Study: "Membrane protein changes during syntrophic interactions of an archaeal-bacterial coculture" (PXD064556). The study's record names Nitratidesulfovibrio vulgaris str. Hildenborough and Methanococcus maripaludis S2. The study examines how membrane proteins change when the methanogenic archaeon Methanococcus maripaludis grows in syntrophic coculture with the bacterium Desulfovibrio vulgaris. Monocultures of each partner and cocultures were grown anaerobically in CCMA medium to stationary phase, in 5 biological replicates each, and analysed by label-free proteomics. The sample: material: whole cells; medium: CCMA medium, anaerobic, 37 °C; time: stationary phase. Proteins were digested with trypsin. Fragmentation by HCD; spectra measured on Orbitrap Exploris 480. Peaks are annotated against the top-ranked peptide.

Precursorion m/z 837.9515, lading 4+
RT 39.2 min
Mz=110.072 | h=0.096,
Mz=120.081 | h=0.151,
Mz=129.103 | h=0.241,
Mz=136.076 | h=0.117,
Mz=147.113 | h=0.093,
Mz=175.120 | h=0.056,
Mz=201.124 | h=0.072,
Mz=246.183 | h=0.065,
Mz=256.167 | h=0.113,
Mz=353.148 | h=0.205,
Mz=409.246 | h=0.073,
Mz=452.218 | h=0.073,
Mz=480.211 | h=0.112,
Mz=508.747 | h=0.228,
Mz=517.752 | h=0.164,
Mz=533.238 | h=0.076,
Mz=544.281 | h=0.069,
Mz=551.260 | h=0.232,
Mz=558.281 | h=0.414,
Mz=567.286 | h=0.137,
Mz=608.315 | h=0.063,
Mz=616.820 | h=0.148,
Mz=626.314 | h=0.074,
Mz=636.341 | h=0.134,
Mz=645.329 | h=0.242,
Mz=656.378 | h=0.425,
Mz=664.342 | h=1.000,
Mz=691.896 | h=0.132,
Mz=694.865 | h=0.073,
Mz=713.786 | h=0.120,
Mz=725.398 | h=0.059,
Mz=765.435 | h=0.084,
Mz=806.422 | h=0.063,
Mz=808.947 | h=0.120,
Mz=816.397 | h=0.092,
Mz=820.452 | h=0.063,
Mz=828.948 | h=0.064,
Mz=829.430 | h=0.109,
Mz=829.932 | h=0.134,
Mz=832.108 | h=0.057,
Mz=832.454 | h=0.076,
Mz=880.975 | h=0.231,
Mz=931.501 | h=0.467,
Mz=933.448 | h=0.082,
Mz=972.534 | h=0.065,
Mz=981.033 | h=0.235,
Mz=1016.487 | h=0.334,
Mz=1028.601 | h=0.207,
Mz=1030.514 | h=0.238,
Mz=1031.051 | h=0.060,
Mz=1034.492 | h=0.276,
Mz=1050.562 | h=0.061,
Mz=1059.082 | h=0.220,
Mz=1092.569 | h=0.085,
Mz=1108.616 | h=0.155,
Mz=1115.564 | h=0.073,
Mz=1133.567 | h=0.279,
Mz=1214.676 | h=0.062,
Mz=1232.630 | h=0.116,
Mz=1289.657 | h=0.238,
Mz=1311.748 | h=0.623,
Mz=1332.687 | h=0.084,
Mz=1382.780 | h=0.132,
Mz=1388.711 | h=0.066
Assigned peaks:
147.113  y1 +K
246.183  y2 +V
409.246  y3 +Y
1028.601  y10
1311.748  y13 +PSV
656.378  y13++
1382.780  y14 +A
691.896  y14++
765.435  y15++ +F
808.947  y16++ +S
880.975  y18++ +SG
931.501  y19++ +T
981.033  y20++ +V
1059.082  y22++ +GV
1108.616  y23++ +V
551.260  b6
664.342  b7 +L
933.448  b10 +PDG
1034.492  b11 +T
517.752  b11++
1133.567  b12 +V
567.286  b12++
1232.630  b13 +V
616.820  b13++
1289.657  b14 +G
645.329  b14++
1388.711  b15 +V
694.865  b15++
129.103  y1-H2O
828.948  y17-NH3++
972.534  y20-NH3++
1050.562  y22-NH3++
1016.487  b11-H2O
508.747  b11-H2O++
1115.564  b12-H2O
558.281  b12-H2O++
829.430  b18-H2O++
201.124  TV internal
256.167  VVG internal
110.072  imm H
120.081  imm F
136.076  imm Y
829.932  b18-H2O++ 13C
Leading candidate: HGDAVALPDGTVVGVVTSGSFAPSVGHAVALAYVK
Certainty: very high, 99%
Chemical formula: C151H238N40O46; Calculated monoisotopic mass: 3347.7514 Da; Error: +7.6 ppm; Intensity explained: 82%; Cleavages seen: 18 of 34; Protein match: aminomethyltransferase (gcvT, Q72BF2); Measured neutral mass: 3347.777 Da; Stretches of unproven order: H1-A6, P8-G10, S18-G19, P23-V25, G26-A32